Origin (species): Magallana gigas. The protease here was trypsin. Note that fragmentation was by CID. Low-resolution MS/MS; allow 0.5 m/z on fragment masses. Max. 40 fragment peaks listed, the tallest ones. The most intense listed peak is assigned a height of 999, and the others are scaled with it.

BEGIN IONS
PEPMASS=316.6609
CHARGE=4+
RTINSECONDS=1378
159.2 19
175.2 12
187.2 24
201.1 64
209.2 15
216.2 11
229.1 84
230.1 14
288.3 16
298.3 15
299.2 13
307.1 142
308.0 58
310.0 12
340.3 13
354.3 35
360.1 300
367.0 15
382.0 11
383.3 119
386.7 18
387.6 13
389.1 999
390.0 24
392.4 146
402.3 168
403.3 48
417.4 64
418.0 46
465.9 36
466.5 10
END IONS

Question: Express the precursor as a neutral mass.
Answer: Mass (neutral) 1262.614 Da, computed as (m/z − 1.00728) × 4.

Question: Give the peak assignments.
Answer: 187.2 is b2 | 360.1 is y8³⁺ | 389.1 is y9³⁺ | 417.4 is y3 | 465.9 is y7²⁺

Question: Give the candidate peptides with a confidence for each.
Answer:
* VSFNHFDKNR | high, 99%

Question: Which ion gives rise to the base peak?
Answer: m/z 389.1: y9³⁺, the last 9 residues (SFNHFDKNR), charge 3+.

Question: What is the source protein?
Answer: Alpha-actinin, sarcomeric (CGI_10003110, K1RH58), residues 741 to 750.

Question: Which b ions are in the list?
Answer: b2.

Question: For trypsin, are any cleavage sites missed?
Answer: 1, after K8.